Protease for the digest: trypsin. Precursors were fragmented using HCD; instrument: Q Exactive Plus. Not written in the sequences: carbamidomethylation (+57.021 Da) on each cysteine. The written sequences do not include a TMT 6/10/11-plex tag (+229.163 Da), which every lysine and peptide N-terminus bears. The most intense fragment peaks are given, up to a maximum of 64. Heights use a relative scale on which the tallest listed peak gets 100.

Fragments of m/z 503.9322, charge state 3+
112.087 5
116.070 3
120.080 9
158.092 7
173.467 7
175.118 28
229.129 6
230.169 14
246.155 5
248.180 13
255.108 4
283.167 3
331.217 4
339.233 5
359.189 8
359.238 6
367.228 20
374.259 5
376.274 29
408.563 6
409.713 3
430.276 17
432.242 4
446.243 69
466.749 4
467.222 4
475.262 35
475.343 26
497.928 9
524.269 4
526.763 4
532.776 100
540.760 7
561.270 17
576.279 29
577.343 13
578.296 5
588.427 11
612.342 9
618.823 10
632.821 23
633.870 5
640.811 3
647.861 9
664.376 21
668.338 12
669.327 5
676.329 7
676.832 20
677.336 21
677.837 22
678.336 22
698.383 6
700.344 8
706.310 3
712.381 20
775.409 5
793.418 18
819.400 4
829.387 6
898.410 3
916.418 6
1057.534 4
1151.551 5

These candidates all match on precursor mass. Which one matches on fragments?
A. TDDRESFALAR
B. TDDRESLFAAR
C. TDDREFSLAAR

A, which is TDDRESFALAR.

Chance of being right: 0.99
Labelled peaks:
mz,ion
112.087,immonium R-NH3
120.080,immonium F
158.092,y1-NH3
175.118,y1
229.129,y2-NH3
230.169,intact tag
246.155,y2
331.217,b1
359.189,b4²⁺
359.238,y3
430.276,y4
446.243,b2
466.749,y8-NH3²⁺
467.222,b6²⁺
475.262,y8²⁺
497.928,p-H2O³⁺
532.776,y9²⁺
540.760,b7²⁺
561.270,b3
576.279,b8²⁺
577.343,y5
632.821,b9²⁺
664.376,y6
668.338,b10²⁺
700.344,b4-NH3
775.409,y7-H2O
793.418,y7
829.387,b5-NH3
916.418,b6-NH3
1151.551,b8